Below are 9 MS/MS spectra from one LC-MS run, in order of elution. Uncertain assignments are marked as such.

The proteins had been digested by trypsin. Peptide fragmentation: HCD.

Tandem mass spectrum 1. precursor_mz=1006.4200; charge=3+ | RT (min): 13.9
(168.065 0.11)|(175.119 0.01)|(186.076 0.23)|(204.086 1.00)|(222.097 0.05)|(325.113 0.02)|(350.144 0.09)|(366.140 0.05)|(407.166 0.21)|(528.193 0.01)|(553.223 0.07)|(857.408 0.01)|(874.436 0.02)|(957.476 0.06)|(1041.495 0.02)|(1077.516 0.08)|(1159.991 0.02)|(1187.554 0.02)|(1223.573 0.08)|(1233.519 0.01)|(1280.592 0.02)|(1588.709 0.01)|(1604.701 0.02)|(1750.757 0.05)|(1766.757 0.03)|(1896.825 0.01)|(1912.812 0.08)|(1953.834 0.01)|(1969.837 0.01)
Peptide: unassigned

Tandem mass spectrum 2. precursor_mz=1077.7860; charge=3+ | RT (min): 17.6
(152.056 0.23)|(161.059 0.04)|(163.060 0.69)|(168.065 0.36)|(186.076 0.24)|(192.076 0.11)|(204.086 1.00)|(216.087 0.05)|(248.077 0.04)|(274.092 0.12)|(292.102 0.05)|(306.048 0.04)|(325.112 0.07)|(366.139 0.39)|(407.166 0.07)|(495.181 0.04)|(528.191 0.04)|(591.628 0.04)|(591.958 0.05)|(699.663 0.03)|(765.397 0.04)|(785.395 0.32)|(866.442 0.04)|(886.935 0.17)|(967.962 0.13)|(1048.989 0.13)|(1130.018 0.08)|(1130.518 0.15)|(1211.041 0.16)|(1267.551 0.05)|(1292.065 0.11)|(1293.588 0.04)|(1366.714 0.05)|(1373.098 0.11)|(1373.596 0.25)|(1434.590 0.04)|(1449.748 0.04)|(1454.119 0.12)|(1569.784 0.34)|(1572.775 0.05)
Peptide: unassigned

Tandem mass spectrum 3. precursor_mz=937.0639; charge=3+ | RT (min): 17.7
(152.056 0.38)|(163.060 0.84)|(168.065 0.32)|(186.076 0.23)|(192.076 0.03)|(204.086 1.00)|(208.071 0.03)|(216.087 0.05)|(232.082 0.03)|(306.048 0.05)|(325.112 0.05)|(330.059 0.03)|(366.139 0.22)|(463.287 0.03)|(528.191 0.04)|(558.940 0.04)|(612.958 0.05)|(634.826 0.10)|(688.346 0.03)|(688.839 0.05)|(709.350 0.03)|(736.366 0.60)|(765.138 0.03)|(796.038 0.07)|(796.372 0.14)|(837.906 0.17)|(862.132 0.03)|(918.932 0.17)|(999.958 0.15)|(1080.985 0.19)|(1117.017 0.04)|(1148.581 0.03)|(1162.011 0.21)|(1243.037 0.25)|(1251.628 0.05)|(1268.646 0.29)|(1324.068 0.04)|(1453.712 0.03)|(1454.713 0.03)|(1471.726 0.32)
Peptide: no reliable match

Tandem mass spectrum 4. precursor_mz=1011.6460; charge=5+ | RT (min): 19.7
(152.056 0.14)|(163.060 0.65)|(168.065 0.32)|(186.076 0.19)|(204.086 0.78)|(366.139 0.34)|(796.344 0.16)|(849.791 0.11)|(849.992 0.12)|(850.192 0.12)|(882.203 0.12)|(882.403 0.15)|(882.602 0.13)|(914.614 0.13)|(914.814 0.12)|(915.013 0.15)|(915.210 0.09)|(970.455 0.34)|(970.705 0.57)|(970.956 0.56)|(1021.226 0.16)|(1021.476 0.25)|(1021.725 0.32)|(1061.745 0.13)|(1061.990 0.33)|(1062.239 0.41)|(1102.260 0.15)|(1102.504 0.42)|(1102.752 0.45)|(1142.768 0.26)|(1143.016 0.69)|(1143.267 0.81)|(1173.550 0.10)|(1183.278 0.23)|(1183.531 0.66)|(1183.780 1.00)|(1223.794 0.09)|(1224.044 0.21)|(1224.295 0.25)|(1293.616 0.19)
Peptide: unidentified

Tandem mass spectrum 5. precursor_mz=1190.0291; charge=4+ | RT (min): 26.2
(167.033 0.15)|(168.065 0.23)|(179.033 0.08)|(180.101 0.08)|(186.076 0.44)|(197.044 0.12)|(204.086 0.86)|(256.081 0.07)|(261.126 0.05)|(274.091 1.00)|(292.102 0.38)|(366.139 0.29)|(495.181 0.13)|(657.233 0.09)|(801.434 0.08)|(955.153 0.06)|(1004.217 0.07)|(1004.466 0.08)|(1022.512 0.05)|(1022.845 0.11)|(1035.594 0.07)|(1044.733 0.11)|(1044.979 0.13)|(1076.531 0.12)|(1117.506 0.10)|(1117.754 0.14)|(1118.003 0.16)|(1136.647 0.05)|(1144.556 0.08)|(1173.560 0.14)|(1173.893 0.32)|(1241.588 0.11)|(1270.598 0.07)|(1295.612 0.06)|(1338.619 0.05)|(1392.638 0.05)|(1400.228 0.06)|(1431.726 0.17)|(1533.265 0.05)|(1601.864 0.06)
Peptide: unknown

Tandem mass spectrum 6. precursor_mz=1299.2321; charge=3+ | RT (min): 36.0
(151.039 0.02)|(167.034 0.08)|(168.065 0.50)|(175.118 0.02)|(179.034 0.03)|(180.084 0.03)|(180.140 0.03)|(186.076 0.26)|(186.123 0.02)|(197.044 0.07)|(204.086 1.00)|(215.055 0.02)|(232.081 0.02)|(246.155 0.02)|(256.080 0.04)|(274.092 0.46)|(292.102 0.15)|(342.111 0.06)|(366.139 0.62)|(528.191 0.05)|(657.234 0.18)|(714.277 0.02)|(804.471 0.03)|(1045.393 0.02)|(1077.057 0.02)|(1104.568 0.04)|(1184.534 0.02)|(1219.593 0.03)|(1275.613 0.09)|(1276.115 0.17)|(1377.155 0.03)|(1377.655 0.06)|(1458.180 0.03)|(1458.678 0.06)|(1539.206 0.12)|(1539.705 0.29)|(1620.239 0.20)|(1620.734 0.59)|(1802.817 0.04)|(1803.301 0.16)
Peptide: unknown

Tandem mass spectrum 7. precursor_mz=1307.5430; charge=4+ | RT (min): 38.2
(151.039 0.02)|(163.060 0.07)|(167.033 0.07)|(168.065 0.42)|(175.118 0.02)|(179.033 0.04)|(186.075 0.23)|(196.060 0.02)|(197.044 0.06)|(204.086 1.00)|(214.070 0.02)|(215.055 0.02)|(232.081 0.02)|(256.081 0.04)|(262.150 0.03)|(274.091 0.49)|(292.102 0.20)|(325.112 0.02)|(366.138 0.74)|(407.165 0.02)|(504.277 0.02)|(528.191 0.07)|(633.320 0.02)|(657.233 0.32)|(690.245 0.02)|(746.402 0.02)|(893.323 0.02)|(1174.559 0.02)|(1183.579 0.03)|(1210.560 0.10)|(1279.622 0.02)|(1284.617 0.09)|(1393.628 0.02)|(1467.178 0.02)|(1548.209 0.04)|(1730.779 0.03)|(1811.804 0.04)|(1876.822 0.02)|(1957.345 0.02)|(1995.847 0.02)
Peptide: AALAAFNAQNN[Glycan:HexNAc5Hex6NeuAc3]GSNFQLEEISR isolated at M+1 0.90
Assigned peaks:
168.065  oxonium HexNAc-2H2O
175.118  y1
186.075  oxonium HexNAc-H2O
204.086  oxonium HexNAc
262.150  y2
274.091  oxonium NeuAc-H2O
292.102  oxonium NeuAc
366.138  oxonium HexHexNAc
504.277  y4
528.191  oxonium Hex2HexNAc
633.320  y5
657.233  oxonium HexHexNAcNeuAc
746.402  y6
1279.622  y11
1284.617  Y1^2
1467.178  Y3^2
1548.209  Y4^2

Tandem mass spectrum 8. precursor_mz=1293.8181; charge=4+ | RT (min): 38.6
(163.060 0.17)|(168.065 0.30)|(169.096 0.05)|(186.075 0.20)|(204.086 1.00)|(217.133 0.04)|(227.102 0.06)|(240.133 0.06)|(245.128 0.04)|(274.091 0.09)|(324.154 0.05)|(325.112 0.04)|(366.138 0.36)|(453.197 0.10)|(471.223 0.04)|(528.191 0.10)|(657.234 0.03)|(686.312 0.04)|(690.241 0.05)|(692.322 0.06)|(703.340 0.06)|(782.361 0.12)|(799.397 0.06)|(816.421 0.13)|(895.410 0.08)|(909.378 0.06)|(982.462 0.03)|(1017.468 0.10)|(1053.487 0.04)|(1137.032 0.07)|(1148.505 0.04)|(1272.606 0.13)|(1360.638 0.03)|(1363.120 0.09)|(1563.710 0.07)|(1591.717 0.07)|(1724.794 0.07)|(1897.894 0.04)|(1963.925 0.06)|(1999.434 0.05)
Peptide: none found

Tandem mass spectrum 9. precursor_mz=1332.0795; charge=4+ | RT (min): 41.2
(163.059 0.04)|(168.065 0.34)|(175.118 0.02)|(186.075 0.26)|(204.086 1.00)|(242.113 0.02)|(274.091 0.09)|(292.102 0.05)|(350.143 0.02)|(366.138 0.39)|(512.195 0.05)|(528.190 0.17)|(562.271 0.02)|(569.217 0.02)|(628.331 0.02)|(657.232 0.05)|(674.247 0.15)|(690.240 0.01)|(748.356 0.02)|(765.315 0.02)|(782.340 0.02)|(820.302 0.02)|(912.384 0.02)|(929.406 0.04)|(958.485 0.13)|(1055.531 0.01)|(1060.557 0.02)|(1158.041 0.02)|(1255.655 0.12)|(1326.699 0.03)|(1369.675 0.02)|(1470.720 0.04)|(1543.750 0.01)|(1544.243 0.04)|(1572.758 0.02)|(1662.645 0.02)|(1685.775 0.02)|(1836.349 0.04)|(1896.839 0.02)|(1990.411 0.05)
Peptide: NPNNDQVFPN[Glycan:HexNAc5Hex7Fuc1NeuAc1]GTLAPSIPIWGGSWR isolated at M+1 0.90
Assigned peaks:
168.065  oxonium HexNAc-2H2O
175.118  y1
186.075  oxonium HexNAc-H2O
204.086  oxonium HexNAc
274.091  oxonium NeuAc-H2O
292.102  oxonium NeuAc
366.138  oxonium HexHexNAc
512.195  oxonium HexHexNAcFuc
528.190  oxonium Hex2HexNAc
562.271  y5
628.331  y11^2
657.232  oxonium HexHexNAcNeuAc
748.356  y6
765.315  b7-NH3
782.340  b7
912.384  b8-NH3
929.406  b8
958.485  y8
1255.655  y11
1326.699  y12
1470.720  Y1^2
1543.750  Y1+Fuc^2
1544.243  Y1+Fuc^2+i